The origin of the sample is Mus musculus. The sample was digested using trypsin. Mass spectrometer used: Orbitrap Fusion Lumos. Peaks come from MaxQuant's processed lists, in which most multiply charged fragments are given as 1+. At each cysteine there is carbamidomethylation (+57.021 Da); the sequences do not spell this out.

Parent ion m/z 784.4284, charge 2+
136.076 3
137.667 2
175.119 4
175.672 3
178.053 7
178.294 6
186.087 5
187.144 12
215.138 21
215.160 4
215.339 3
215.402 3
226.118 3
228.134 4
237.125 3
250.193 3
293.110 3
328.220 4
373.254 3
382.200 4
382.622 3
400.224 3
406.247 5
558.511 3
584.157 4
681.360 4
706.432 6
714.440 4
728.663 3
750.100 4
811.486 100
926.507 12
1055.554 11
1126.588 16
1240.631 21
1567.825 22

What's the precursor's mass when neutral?
1566.842 Da, where the mass equals 2 times (m/z − 1.00728).

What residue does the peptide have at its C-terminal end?
R, arginine.

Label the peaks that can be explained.
175.119 -> y_1 +R, 373.254 -> y_3 +VV, 714.440 -> y_6 +PMI, 811.486 -> y_7 +P, 406.247 -> y_7(2+), 926.507 -> y_8 +D, 1055.554 -> y_9 +E, 1126.588 -> y_10 +A, 1240.631 -> y_11 +N, 215.138 -> b_2 +TL, 328.220 -> b_3 +I, 187.144 -> a_2, 186.087 -> NA internal, 228.134 -> IN internal

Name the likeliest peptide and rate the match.
TLINAEDPPMIVVR [0.99]

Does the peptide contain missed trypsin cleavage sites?
No, none.